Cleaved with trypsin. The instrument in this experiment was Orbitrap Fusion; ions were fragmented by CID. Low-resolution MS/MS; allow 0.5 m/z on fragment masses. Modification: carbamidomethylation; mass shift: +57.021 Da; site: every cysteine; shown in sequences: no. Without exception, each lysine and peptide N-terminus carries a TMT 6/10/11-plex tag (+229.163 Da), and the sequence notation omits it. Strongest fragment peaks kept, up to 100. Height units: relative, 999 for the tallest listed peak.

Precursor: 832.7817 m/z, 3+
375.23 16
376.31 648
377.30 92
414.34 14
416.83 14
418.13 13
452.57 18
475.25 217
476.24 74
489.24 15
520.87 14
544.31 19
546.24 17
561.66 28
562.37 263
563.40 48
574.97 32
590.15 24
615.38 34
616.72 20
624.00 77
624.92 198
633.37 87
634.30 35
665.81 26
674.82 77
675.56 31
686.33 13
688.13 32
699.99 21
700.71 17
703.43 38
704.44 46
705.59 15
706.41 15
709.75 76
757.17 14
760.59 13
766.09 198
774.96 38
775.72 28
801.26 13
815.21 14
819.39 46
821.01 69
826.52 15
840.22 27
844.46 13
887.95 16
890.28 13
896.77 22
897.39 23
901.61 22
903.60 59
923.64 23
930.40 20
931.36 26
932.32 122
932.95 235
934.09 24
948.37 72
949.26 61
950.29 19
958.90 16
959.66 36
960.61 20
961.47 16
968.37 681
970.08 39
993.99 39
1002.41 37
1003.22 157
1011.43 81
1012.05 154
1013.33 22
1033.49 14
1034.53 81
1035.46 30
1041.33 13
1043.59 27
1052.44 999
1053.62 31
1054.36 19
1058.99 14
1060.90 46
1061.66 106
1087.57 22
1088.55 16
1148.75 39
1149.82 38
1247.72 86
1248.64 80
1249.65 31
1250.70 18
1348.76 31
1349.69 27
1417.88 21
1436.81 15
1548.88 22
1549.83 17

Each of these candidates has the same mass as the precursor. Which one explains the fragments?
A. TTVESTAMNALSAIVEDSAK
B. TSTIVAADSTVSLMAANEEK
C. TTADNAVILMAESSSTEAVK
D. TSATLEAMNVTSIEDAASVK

Best fit: D

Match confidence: firm
Ion assignments:
376.31: y1
377.30: y1+i
475.25: y2
476.24: y2+i
562.37: y3
563.40: y3+i
633.37: y4
634.30: y4+i
703.43: b5
704.44: y5
705.59: y5+i
766.09: b13-H2O(2+)
774.96: b13(2+)
819.39: y6
903.60: b7
932.95: b16(2+)
948.37: y7
968.37: b17(2+)
1011.43: b18(2+)
1034.53: b8
1035.46: b8+i
1043.59: y8-H2O
1052.44: b19-H2O(2+)
1061.66: y8
1247.72: b10
1248.64: b10+i
1548.88: b13
1549.83: b13+i